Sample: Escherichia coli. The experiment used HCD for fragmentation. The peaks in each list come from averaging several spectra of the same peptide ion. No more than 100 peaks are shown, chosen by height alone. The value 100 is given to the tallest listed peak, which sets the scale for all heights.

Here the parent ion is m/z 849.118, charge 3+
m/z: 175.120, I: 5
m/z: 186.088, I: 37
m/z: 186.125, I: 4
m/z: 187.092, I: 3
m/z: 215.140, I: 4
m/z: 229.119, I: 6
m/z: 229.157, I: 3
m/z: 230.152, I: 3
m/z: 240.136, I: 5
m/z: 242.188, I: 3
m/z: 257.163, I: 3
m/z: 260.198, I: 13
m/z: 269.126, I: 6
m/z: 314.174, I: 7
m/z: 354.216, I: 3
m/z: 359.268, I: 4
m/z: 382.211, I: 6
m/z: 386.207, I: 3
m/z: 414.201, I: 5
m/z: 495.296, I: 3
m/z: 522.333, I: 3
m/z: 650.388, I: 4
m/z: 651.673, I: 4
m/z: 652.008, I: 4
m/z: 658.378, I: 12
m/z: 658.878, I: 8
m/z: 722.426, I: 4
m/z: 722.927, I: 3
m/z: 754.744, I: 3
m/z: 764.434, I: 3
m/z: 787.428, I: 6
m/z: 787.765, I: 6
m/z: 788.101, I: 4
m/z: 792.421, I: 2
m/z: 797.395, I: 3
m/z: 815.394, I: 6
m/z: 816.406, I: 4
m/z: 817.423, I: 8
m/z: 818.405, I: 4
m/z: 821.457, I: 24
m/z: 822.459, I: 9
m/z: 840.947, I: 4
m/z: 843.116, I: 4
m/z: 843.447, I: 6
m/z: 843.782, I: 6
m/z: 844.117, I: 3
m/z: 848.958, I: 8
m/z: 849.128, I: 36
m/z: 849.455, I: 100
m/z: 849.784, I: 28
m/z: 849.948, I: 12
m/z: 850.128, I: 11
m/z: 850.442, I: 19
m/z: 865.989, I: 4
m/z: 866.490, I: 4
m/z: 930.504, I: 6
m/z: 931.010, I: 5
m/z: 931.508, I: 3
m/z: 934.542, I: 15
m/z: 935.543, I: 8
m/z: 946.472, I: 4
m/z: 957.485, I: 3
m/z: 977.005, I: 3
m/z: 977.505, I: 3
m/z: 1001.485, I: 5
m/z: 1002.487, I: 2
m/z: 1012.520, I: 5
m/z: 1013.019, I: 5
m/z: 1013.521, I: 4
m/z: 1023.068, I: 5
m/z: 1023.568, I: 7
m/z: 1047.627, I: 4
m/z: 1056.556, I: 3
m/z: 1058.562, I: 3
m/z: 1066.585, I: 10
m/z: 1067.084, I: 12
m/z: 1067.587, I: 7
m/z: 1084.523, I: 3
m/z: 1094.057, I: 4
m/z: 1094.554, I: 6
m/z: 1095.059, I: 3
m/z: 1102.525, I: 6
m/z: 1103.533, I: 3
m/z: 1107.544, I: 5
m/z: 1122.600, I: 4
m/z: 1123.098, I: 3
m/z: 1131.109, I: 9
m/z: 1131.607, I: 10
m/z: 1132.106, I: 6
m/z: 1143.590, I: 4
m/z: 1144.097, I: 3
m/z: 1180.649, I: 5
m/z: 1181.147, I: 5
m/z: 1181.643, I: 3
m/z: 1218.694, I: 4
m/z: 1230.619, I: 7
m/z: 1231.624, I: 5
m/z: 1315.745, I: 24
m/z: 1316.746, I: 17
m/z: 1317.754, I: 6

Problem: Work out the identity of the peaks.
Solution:
849.455 parent³⁺+i
186.088 b2
849.128 parent³⁺
849.784 parent³⁺+2i
1315.745 y13
821.457 y8
1316.746 y13+i
934.542 y9
260.198 y2
658.378 y13²⁺
1067.084 y20²⁺+i
850.128 parent³⁺+3i
1131.607 y21²⁺+i
1066.585 y20²⁺
822.459 y8+i
1131.109 y21²⁺
658.878 y13²⁺+i
935.543 y9+i
1230.619 b11
1067.587 y20²⁺+2i
1023.568 y19²⁺+i
843.447 parent-NH3³⁺
382.211 internal PGNL
815.394 b8
1132.106 y21²⁺+2i
229.119 internal VE
1102.525 b10
787.428 y22³⁺
787.765 y22³⁺+i
930.504 y17²⁺
1317.754 y13+2i
1094.554 b21²⁺+i
269.126 internal PGN
843.782 parent-NH3³⁺+i
1012.520 b20²⁺
1013.019 b20²⁺+i
1023.068 y19²⁺
1180.649 y22²⁺
1001.485 b9
1231.624 b11+i
414.201 b4
1181.147 y22²⁺+i
931.010 y17²⁺+i
1047.627 y10
1094.057 b21²⁺
359.268 y3
186.125 internal GK
816.406 b8+i
1122.600 y21-NH3²⁺
722.426 y14²⁺
1218.694 y12
865.989 y16²⁺
1013.521 b20²⁺+2i
788.101 y22³⁺+2i
1143.590 b22²⁺
866.490 y16²⁺+i
650.388 y6
843.116 parent-H2O³⁺
1103.533 b10+i
844.117 parent-NH3³⁺+2i
495.296 internal PGNLI
257.163 a3
1181.643 y22²⁺+2i
522.333 y4
230.152 internal TK
931.508 y17²⁺+2i
1095.059 b21²⁺+2i
1144.097 b22²⁺+i
1123.098 y21-NH3²⁺+i
764.434 y7
386.207 a4
722.927 y14²⁺+i
977.505 b19²⁺+i
242.188 y2-H2O
1084.523 b10-H2O
977.005 b19²⁺
187.092 b2+i
1002.487 b9+i

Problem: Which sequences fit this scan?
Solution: ANVESGKEWTKPGNLIGNGAYVLK
How sure: 0.99
Close rivals: n/a